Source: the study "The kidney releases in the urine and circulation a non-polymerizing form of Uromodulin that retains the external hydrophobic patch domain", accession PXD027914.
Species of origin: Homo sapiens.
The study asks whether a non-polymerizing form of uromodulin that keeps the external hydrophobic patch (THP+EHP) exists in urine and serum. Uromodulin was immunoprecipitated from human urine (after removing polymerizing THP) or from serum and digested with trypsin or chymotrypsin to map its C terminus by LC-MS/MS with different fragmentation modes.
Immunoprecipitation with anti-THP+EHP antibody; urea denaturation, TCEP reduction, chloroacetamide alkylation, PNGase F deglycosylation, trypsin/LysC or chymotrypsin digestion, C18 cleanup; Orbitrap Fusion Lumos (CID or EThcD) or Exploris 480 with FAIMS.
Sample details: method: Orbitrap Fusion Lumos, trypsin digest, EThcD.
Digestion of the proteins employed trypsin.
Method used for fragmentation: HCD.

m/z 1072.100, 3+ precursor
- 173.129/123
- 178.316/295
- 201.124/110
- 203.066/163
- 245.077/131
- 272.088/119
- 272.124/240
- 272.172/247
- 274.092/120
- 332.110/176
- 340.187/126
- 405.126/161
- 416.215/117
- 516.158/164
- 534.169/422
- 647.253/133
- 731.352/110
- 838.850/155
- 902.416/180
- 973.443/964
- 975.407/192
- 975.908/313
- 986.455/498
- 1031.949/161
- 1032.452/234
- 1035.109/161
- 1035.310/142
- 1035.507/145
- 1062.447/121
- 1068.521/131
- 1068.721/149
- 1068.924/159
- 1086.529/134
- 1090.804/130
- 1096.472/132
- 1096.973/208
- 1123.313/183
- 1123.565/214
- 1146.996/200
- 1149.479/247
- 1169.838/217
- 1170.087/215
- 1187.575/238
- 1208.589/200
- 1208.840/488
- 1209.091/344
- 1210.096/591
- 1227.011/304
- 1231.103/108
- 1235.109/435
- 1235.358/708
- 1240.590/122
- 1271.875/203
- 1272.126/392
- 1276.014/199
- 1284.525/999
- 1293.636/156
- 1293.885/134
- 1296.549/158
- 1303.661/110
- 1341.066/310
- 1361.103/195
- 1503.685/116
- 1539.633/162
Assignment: DSSDEIN(deam)C(cam)TEIC(cam)LHNEFSC(cam)GNGEC(cam)IPR
How sure: confident, 99%
Modified residues: deamidation on N7, carbamidomethylation on C8, carbamidomethylation on C12, carbamidomethylation on C19 and carbamidomethylation on C24
Matched intensity: 39%
Cleavages seen: 17 of 26
Protein: Low-density lipoprotein receptor-related protein 2 (LRP2, P98164)
Location: 172-198
Organism: Homo sapiens
Measured neutral mass: 3213.278 Da
What each peak is:
- 173.129/123 <?>
- 178.316/295 <?>
- 201.124/110 <?>
- 203.066/163 <b2>
- 245.077/131 <?>
- 272.088/119 <b3-H2O>
- 272.124/240 <?>
- 272.172/247 <y2>
- 274.092/120 <?>
- 332.110/176 <int(SDE)>
- 340.187/126 <?>
- 405.126/161 <b4>
- 416.215/117 <?>
- 516.158/164 <b5-H2O>
- 534.169/422 <b5>
- 647.253/133 <b6>
- 731.352/110 <y6>
- 838.850/155 <y14++>
- 902.416/180 <y8>
- 973.443/964 <?>
- 975.407/192 <y16++>
- 975.908/313 <y16++ isotope>
- 986.455/498 <?>
- 1031.949/161 <y17++>
- 1032.452/234 <y17++ isotope>
- 1035.109/161 <?>
- 1035.310/142 <?>
- 1035.507/145 <?>
- 1062.447/121 <y9>
- 1068.521/131 <?>
- 1068.721/149 <?>
- 1068.924/159 <?>
- 1086.529/134 <?>
- 1090.804/130 <?>
- 1096.472/132 <y18++>
- 1096.973/208 <y18++ isotope>
- 1123.313/183 <?>
- 1123.565/214 <?>
- 1146.996/200 <y19++>
- 1149.479/247 <y10>
- 1169.838/217 <?>
- 1170.087/215 <?>
- 1187.575/238 <?>
- 1208.589/200 <?>
- 1208.840/488 <?>
- 1209.091/344 <?>
- 1210.096/591 <?>
- 1227.011/304 <y20++>
- 1231.103/108 <?>
- 1235.109/435 <?>
- 1235.358/708 <?>
- 1240.590/122 <?>
- 1271.875/203 <?>
- 1272.126/392 <?>
- 1276.014/199 <y21-NH3++>
- 1284.525/999 <y21++>
- 1293.636/156 <?>
- 1293.885/134 <?>
- 1296.549/158 <y11>
- 1303.661/110 <?>
- 1341.066/310 <y22++>
- 1361.103/195 <?>
- 1503.685/116 <?>
- 1539.633/162 <y13>